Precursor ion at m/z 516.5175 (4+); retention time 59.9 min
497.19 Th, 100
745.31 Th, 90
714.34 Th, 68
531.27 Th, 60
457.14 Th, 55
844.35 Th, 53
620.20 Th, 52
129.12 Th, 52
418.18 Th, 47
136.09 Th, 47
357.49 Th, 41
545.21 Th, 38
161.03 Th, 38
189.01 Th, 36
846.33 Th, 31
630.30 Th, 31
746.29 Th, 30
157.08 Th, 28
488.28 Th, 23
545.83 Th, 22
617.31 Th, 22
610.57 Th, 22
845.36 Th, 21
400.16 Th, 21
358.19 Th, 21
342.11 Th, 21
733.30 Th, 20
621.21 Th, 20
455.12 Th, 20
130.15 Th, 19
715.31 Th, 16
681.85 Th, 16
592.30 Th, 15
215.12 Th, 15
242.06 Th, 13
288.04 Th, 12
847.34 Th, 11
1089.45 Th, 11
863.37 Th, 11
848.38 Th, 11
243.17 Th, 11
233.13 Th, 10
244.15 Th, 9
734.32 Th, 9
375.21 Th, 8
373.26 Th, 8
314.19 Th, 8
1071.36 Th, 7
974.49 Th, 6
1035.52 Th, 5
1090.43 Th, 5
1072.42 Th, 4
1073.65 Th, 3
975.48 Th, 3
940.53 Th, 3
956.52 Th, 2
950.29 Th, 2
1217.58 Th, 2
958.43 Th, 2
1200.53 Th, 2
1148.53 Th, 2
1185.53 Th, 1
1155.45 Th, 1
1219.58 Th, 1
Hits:
  RGADGYLLKDMEPEDLLK (confident)
Modified residues: none | Formula: C90H147N23O30S | Calculated monoisotopic mass: 2062.0405 Da | Matched intensity: 36% | Bonds covered: 9 of 17 | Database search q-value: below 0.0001 | Neutral mass: 2062.041 Da | Residues the ladder does not order: R1-D4, K9-E12, L16-K18
Interpreted peaks: y(3) 373.26 | y(4) 488.28 | y(5) 617.31 | y(6) 714.34 | y(10) 1217.58 | b(4) 400.16 | b(5) 457.14 | b(6) 620.20 | b(7) 733.30 | y(2)-H2O 242.06 | a(6) 592.30 | a(1) or y(1)-H2O 129.12 | y(9)++ or b(10)++ 545.21 | b(8) or b(15)++ 846.33 | y(9) or b(10) 1089.45 | imm Y 136.09 | b(6) isotope 621.21 | b(7) isotope 734.32

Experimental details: Enzyme used for proteolysis: trypsin. Fragment spectra were generated by HCD and measured on Orbitrap Fusion. Fragment masses are of low resolution, good to about 0.5 m/z.